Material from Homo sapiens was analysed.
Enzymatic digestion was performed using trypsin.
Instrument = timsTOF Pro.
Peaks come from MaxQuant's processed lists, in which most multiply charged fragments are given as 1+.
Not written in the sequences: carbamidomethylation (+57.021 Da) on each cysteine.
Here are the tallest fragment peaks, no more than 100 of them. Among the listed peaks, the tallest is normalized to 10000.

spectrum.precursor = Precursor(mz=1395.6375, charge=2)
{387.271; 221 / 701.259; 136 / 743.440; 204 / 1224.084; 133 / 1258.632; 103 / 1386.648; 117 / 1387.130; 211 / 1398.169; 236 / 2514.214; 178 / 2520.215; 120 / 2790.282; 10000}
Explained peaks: y3 +LVR 387.271 | y6 +NEI 743.440 | y21(2+) 1224.084 | b6 701.259 | prec-H2O(2+) 1386.648 | prec-NH3(2+) 1387.130 | prec 2790.282
First choice: NNDPEMTEVNVNNSDCITNEILVR
Conf.: 0.60
Runners-up: none close